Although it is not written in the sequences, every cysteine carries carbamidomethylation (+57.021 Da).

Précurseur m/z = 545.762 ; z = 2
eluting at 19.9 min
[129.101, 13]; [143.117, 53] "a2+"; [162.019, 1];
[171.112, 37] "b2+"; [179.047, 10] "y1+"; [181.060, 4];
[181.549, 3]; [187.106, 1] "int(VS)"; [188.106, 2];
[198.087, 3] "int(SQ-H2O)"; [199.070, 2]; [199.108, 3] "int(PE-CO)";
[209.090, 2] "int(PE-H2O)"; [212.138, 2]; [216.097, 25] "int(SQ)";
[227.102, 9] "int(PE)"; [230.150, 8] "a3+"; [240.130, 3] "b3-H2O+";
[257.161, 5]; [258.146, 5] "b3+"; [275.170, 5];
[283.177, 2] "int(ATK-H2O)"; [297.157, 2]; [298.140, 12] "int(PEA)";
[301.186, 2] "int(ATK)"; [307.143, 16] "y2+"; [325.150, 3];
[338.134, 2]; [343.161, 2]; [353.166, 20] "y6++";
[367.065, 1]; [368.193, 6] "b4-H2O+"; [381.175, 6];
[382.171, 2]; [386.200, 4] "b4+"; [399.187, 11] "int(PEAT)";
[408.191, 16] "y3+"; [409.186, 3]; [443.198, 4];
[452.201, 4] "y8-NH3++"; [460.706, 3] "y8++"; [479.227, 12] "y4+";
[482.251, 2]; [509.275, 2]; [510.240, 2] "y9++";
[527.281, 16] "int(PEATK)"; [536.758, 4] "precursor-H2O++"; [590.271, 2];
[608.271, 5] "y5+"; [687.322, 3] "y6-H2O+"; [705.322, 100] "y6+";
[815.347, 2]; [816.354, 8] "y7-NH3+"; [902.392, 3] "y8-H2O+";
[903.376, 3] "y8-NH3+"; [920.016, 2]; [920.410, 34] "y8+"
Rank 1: AVSQPEATKC
Confidence: very high
Cleavages seen: 9 of 9
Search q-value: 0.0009
Protein: Lactotransferrin (LTF, P02788)
Organism: Homo sapiens
Observed mass: 1089.509 Da
Residues whose order the peaks leave open: none

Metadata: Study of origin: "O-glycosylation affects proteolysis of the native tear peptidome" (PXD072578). Sample origin: Homo sapiens. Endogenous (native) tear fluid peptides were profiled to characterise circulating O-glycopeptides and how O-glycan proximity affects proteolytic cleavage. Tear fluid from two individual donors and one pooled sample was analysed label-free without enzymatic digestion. Experimental condition: material: tear fluid; extract: endogenous peptides (10 kDa filtrate). Enzyme: none (no digestion step). Data were collected with HCD fragmentation on Orbitrap Eclipse.